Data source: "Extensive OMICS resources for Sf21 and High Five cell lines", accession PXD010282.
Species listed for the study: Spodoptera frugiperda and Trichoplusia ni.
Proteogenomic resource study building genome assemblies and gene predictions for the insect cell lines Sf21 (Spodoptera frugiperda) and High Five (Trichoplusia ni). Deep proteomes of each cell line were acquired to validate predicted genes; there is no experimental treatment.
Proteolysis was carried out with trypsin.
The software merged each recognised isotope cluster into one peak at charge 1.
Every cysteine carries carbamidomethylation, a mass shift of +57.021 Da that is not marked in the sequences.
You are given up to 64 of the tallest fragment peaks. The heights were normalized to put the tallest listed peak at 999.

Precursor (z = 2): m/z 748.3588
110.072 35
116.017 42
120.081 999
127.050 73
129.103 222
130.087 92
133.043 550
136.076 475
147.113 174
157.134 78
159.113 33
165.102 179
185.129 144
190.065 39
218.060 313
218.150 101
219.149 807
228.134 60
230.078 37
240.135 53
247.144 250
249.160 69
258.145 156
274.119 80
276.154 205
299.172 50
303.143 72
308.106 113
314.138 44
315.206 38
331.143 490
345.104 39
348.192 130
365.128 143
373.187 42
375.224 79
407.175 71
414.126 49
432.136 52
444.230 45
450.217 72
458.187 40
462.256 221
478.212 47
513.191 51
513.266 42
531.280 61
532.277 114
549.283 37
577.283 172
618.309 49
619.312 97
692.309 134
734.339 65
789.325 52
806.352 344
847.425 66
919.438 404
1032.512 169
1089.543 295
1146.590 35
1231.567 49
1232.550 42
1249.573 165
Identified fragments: imm. F (120.081); y(1)-H2O+ (129.103); y(1)-NH3+ (130.087); imm. C(cam) (133.043); y(1)+ (147.113); CG-CO internal (190.065); CG internal (218.060); a(2)+ (219.149); LN internal (228.134); ND internal (230.078); b(2)+ (247.144); y(2)-H2O+ (258.145); y(2)+ (276.154); FC internal (308.106); CGL internal (331.143); NDD internal (345.104); FCG internal (365.128); y(3)+ (375.224); b(3)+ (407.175); NDDS internal (432.136); CGLL internal (444.230); LNDD internal (458.187); y(4)+ (462.256); FCGL internal (478.212); a(5)+ (549.283); b(5)+ (577.283); y(6)+ (692.309); y(7)-NH3+ (789.325); y(7)+ (806.352); b(8)+ (919.438); y(9)+ (1032.512); y(10)+ (1089.543); y(11)-H2O+ (1231.567); y(11)-NH3+ (1232.550); y(11)+ (1249.573)
Suggested sequence: VFCGLLNDDSVEK
P(correct): 0.99
Explained intensity: 74%
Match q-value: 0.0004
Measured neutral mass: 1494.703 Da
Residues whose order the peaks leave open: V1-F2